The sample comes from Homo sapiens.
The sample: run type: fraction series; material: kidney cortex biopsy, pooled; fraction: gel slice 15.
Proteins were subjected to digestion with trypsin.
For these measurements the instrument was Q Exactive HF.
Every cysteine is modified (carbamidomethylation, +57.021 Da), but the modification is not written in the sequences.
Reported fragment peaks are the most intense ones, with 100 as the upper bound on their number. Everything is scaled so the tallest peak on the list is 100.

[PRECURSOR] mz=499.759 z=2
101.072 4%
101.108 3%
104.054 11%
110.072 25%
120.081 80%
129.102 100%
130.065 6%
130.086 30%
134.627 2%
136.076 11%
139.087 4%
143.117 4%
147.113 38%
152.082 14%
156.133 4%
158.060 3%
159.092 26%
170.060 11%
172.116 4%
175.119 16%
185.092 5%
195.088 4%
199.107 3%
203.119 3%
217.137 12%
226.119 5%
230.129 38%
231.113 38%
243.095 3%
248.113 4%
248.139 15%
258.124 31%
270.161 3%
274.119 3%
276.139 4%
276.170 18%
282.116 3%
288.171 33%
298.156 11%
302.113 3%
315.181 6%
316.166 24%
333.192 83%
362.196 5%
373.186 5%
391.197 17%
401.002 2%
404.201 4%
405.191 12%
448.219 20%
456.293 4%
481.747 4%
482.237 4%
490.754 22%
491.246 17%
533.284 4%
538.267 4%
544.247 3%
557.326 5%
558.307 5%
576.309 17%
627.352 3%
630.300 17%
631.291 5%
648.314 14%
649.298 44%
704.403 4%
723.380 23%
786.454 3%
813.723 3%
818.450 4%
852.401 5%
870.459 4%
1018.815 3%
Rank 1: QFFKDWK, probability 99%
Elemental formula: C50H67N11O11
Bond coverage: 6 of 6
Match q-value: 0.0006
Protein: Macrophage-capping protein (CAPG, P40121)
Species: Homo sapiens
Peaks accounted for: 129.102 y1-H2O, 333.192 y2, 120.081 imm(F), 649.298 b5-NH3, 147.113 y1, 258.124 b2-H2O, 130.086 y1-NH3, 159.092 imm(W), 316.166 y2-NH3, 723.380 y5, 490.754 parent-H2O++, 448.219 y3, 276.170 internal FK, 391.197 internal FKD, 491.246 parent-NH3++, 576.309 y4, 248.139 a2, 648.314 b5-H2O, 405.191 b3-H2O, 315.181 y2-H2O, 852.401 b6, 362.196 y5++, 558.307 y4-H2O, 101.072 a1, 870.459 y6, 538.267 internal FFKD, 533.284 b4-H2O, 276.139 b2, 274.119 internal DW-CO, 302.113 internal DW, 101.108 imm(K)